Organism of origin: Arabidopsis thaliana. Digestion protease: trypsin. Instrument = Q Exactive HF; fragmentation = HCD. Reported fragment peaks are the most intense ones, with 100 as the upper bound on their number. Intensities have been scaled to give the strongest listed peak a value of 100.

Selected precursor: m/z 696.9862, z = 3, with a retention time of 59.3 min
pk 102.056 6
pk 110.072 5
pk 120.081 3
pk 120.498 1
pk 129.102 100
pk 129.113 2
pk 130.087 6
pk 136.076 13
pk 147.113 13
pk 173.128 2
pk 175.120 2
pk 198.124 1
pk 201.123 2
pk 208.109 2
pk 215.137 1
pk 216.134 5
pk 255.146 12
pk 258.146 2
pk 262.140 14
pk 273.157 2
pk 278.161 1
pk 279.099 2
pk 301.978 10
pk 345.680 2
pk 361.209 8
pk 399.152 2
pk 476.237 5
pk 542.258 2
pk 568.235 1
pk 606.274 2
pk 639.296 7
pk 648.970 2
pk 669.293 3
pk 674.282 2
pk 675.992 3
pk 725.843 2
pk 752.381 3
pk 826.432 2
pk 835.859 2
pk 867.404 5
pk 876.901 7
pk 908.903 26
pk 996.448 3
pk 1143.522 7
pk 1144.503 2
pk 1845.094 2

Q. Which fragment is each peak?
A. 102.056: immonium E, 120.081: immonium F, 129.102: y1-H2O, 130.087: y1-NH3, 136.076: immonium Y, 147.113: y1, 198.124: int. SK-H2O, 216.134: int. SK, 255.146: b3-H2O, 262.140: y2, 273.157: b3, 279.099: int. YD, 361.209: y3, 399.152: int. PGDE, 476.237: y4, 542.258: b6, 606.274: y15 3+, 639.296: y5, 648.970: y16 3+, 669.293: b12 2+, 674.282: int. PGDEM[+15.9949]K, 725.843: b13 2+, 752.381: y6, 867.404: y7, 876.901: y15-CH4SO 2+, 908.903: y15 2+, 996.448: y8, 1143.522: y9

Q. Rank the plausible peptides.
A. GSKPGDEM[+15.9949]KFEDIYDVDK (prob. 0.99)